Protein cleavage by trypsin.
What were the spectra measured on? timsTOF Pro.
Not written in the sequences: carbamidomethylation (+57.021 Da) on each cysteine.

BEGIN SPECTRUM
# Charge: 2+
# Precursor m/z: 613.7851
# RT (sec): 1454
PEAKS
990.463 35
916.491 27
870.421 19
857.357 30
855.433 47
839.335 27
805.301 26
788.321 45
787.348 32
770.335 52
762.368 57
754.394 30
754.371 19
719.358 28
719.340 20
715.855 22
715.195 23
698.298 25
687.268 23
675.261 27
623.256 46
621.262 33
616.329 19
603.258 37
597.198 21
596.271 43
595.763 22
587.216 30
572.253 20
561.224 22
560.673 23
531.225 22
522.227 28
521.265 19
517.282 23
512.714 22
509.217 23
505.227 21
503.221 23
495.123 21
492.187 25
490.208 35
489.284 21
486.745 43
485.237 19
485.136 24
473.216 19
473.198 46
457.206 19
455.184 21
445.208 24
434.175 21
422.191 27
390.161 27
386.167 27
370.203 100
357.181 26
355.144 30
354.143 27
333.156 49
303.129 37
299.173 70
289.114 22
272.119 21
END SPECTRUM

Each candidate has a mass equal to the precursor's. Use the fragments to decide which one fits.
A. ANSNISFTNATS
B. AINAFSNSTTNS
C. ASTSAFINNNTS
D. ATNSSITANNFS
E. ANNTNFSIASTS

Final answer: B, AINAFSNSTTNS.

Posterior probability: 99%
Annotated peaks: 289.114 -> int(SNS) | 299.173 -> b3 | 303.129 -> y3-H2O | 333.156 -> int(NAF) | 370.203 -> b4 | 390.161 -> int(SNST) | 422.191 -> y4 | 492.187 -> y5-NH3 | 509.217 -> y5 | 517.282 -> b5 | 623.256 -> y6 | 839.335 -> y8-H2O | 857.357 -> y8 | 990.463 -> b10-NH3